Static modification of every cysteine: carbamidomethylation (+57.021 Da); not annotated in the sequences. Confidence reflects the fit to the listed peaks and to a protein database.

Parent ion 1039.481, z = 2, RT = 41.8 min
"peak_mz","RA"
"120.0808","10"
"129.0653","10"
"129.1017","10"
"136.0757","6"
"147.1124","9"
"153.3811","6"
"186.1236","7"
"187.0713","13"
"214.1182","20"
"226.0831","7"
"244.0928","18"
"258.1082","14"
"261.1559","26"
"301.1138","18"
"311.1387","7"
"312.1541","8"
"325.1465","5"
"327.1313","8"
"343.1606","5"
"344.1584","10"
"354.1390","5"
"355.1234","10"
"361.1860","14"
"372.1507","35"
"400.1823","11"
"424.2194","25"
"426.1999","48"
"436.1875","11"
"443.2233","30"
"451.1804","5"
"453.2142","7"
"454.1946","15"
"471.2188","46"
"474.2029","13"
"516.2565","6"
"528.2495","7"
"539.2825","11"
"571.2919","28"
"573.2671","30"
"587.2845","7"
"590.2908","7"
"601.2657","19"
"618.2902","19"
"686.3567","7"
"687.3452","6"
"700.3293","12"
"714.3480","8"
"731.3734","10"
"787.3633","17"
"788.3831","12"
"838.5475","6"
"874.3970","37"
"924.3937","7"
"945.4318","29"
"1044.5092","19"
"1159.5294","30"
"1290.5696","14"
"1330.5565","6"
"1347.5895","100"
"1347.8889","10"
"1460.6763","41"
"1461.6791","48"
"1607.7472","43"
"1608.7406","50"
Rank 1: AGENVFLGMDVASSEFYNK
Probability: 0.99
Molecular formula: C92H136N22O31S
Backbone bonds with an ion: 17 of 18
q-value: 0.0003
Precursor neutral mass: 2076.947 Da
Ions assigned:
1347.59 → y12
1608.74 → y14 M+1
1461.68 → y13 M+1
471.22 → b5
1607.75 → y14
1460.68 → y13
874.40 → y7
372.15 → b4
1159.53 → y10
443.22 → a5
945.43 → y8
571.29 → y4
261.16 → y2
424.22 → y3
214.12 → int NV
601.27 → b6-NH3
1044.51 → y9
618.29 → b6
301.11 → int GEN
244.09 → int EN
787.36 → y6
454.19 → b5-NH3
1290.57 → y11
258.11 → b3
361.19 → int NVF
187.07 → int GE
700.33 → y5
400.18 → int GENV
731.37 → b7
129.07 → b2
344.16 → a4
129.10 → y1-H2O
355.12 → b4-NH3
120.08 → imm F
147.11 → y1
714.35 → b7-NH3
590.29 → a6
186.12 → int NV-CO
226.08 → int EN-H2O
453.21 → b5-H2O
311.14 → int FY
1330.56 → y12-NH3
136.08 → imm Y
451.18 → int SSEF
343.16 → int ENV
354.14 → b4-H2O

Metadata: Digested with trypsin. Fragmentation: HCD; instrument: Q Exactive HF.